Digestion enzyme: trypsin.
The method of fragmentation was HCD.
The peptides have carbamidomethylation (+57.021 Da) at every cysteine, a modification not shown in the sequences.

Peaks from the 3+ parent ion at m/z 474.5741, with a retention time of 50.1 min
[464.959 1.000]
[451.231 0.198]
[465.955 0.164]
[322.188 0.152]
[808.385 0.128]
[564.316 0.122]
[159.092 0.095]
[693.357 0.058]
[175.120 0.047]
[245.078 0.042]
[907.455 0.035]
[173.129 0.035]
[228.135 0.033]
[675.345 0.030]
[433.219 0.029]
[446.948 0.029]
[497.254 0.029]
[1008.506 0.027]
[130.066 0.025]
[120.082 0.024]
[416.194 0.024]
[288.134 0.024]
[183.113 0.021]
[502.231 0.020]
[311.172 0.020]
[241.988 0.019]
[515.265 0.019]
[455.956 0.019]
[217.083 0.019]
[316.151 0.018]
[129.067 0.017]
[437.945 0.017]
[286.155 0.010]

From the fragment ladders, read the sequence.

Precursor at m/z 474.5741 and 3+, hence neutral mass 1420.700 Da.

We read the y series from the C-terminus, starting from water plus a proton (19.018):
y1 175.120: +156.102 = R
y2 322.188: +147.068 = F
y3 451.231: +129.043 = E
y4 564.316: +113.085 = L/I
y5 693.357: +129.041 = E
y6 808.385: +115.028 = D
y7 907.455: +99.070 = V
y8 1008.506: +101.051 = T
MH+ exceeds the last y ion by 413.20, corresponding to a gap, left open

b-ion series, N-terminus onward, starting at 1.007 (a proton):
b(n) 129.067: +128.060 = perhaps Q, or A + G (order unknown)
b(n) 228.135: +99.068 = V
b(n) 515.265: +287.130 = perhaps M + R, or T + W (order unknown)

The complement of y 1008.506 lies 186.07 from b 228.135: W

From these steps alone: {128.060}VWTVDELEFR. Mass does not tell L from I, so L stands for either.

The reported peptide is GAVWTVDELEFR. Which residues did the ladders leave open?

Gap 128.060 -> GA (128.059)
The whole peptide comes to 1420.699 Da, against 1420.700 measured.

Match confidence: 99%
Labelled peaks: 120.082 immonium F | 129.067 b2 | 159.092 immonium W | 175.120 y1 | 217.083 internal DE-CO | 228.135 b3 | 245.078 internal DE | 286.155 internal VW | 288.134 internal WT | 316.151 internal TVD | 322.188 y2 | 433.219 y3-H2O | 451.231 y3 | 497.254 b5-H2O | 502.231 internal WTVD | 515.265 b5 | 564.316 y4 | 675.345 y5-H2O | 693.357 y5 | 808.385 y6 | 907.455 y7 | 1008.506 y8